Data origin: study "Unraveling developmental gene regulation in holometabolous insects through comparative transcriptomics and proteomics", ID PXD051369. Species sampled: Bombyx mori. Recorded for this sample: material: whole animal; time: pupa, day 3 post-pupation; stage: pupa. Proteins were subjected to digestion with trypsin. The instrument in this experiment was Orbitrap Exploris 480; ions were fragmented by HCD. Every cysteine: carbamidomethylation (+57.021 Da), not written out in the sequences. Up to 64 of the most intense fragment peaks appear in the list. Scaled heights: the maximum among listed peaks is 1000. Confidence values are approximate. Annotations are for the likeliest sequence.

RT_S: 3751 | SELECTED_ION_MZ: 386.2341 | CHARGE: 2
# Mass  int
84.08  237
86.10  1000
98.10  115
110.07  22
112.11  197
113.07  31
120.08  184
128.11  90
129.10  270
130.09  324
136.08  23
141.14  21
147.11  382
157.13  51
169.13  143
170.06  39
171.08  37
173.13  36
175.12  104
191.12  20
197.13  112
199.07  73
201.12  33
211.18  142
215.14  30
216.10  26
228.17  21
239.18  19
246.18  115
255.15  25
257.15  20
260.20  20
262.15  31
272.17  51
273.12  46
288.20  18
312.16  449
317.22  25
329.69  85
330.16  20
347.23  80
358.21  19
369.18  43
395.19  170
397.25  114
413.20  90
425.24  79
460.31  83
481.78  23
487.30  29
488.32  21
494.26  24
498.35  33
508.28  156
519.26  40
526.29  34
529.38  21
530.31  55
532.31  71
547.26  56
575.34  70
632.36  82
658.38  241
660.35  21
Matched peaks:
147.11: y1
246.18: y2
347.23: y3
460.31: y4
575.34: y5
632.36: y6
197.13: b2
312.16: b3
425.24: b4
526.29: b5
129.10: y1-H2O
130.09: y1-NH3
228.17: y2-H2O
508.28: b5-H2O
112.11: a1
169.13: a2
397.25: a4
173.13: int. TV-CO
201.12: int. TV
215.14: int. LT
84.08: K-NH3 immonium
86.10: L/I immonium
Candidates, best first:
1. (+26.02)-LGDLTVK	very likely
Mods: an acetaldehyde adduct on the N-terminus
Backbone bonds with an ion: 6 of 6
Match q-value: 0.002
Source protein: Proteasome subunit alpha type (732922, Q1HQ44)
Protein positions: 182-188
Taxon: Bombyx mori
Measured neutral mass: 770.454 Da
Stretches of unproven order: none